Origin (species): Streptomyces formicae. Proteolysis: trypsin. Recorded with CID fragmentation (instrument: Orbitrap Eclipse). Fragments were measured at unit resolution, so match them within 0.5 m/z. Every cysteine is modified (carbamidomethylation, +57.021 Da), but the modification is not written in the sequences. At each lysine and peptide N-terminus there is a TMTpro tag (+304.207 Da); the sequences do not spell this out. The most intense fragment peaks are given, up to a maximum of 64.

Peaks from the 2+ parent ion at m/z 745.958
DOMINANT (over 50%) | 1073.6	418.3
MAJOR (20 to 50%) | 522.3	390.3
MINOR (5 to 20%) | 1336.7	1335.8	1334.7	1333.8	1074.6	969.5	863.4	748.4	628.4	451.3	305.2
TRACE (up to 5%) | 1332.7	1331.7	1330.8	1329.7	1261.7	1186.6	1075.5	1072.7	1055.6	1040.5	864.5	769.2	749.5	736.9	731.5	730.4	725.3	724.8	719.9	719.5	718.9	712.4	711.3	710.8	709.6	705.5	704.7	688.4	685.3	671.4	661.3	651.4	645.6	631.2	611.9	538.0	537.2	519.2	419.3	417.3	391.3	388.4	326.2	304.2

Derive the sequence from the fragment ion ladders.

In neutral form, the 2+ precursor at m/z 745.958 has a mass of 1489.901 Da.

y-ion ladder, read starting at the C-terminus, from H2O plus a proton (19.018):
y1 451.3: +432.3 = K(+304.21)
y2 522.3: +71.0 = A
y3 651.4: +129.1 = E
y4 748.4: +97.0 = P
y5 863.4: +115.0 = D
y7 1073.6: +210.2 = a mass that would fit L/I + P
From the last y ion to the intact peptide (MH+): 417.3 = L/I with the terminal +304.21

The b-ion series, read from the N-terminus, with a start of 1.007 (one proton):
b1 418.3: +417.3 = L/I with the terminal +304.21
b3 628.4: +210.1 = a mass that would fit L/I + P
b? 969.5: +341.1 = an open gap
b? 1040.5: +71.0 = A
Last b -> MH+ - H2O (whole peptide): 432.4 = K(+304.21)

These singly charged ions give only part of the sequence: L[210.1]DPEAK. Any L could be I.

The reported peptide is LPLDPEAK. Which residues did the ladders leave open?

210.1: PL, 210.137 by calculation
Whole peptide: calculated 1489.900 Da, measured 1489.901.

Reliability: confident, 99%
Explained peaks: 390.3 = a1, 418.3 = b1, 419.3 = b1 isotope, 451.3 = y1, 522.3 = y2, 628.4 = b3, 651.4 = y3, 730.4 = y4-18, 731.5 = y4-18 isotope, 736.9 = precursor-18^2, 748.4 = y4, 749.5 = y4 isotope, 863.4 = y5, 864.5 = y5 isotope, 969.5 = b6, 1040.5 = b7, 1073.6 = y7, 1074.6 = y7 isotope